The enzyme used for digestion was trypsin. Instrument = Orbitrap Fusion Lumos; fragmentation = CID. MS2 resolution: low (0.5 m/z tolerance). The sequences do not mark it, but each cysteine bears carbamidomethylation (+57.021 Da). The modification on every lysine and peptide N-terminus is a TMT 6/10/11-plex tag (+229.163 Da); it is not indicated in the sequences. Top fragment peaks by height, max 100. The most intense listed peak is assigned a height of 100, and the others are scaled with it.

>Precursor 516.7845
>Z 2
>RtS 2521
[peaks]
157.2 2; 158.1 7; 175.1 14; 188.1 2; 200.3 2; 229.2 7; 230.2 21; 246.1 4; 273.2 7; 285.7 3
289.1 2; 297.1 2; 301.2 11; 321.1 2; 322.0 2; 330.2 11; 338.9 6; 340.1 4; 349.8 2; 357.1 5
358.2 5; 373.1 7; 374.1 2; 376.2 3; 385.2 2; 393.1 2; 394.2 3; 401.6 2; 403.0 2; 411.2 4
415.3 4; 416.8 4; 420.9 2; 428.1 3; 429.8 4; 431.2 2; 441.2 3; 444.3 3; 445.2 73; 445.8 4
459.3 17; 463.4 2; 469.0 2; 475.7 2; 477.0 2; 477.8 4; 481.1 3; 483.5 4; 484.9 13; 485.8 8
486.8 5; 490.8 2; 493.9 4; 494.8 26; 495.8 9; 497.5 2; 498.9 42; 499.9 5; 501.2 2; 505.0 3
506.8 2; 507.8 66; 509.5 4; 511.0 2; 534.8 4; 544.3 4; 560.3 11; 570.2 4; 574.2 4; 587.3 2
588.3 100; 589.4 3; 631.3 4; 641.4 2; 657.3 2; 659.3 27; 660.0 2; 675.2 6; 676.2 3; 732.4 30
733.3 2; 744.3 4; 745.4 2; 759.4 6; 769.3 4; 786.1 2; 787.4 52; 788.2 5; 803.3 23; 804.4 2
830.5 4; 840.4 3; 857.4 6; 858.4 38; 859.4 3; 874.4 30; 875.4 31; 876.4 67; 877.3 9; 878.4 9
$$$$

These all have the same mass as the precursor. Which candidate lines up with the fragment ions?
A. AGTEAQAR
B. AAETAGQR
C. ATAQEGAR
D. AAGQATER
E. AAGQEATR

AGTEAQAR, labeled A.

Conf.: firm
Fragment annotation: 588.3 is b4; 445.2 is y4; 507.8 is p-H2O++; 787.4 is b6; 858.4 is b7; 732.4 is y7; 659.3 is b5; 459.3 is b3; 175.1 is y1; 301.2 is b1; 330.2 is a2; 560.3 is a4; 273.2 is a1; 229.2 is y2-NH3; 158.1 is y1-NH3; 675.2 is y6; 357.1 is y3-NH3; 788.2 is b6 isotope; 570.2 is b4-H2O; 574.2 is y5; 769.3 is b6-H2O; 246.1 is y2; 676.2 is y6 isotope; 859.4 is b7 isotope; 589.4 is b4 isotope; 441.2 is b3-H2O; 840.4 is b7-H2O; 431.2 is a3; 657.3 is y6-H2O; 641.4 is b5-H2O; 733.3 is y7 isotope